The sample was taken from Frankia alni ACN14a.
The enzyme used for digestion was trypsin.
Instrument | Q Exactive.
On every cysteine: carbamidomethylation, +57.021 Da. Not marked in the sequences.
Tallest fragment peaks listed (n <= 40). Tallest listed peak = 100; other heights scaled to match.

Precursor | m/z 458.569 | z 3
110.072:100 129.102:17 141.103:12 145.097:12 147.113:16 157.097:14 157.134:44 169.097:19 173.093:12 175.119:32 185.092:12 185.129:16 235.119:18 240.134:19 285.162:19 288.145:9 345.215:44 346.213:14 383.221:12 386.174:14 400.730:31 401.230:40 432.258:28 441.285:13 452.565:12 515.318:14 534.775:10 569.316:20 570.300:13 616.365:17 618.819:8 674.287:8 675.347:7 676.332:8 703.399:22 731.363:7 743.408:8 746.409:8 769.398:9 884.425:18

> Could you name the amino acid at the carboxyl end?
Arginine, i.e. R.

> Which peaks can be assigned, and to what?
mz,ion
175.12,y1
432.26,y4
569.32,y5
285.16,y5^2
769.40,y7
884.43,y8
534.78,y10^2
570.30,y11^2
618.82,y12^2
235.12,b2
288.15,b3-18
452.57,p-18^3
141.10,PA-28 internal
157.13,AI-28 internal
169.10,PA internal
185.13,AI internal
240.13,PAA internal
110.07,imm(H)

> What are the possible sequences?
HPAAIDAEHSLGR
Est. probability: 0.99

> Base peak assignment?
The ion imm(H) gives the peak at m/z 110.072; it corresponds to the immonium ion of histidine.

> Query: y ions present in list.
y1, y4, y5, y7, y8, y10, y11 and y12.

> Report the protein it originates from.
Thioredoxin domain-containing protein (FRAAL5494, Q0REI3), residues 165 to 177.

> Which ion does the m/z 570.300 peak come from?
Ion: y11^2. m/z: 570.300. Corresponds to the last 11 residues (AAIDAEHSLGR), charge 2+.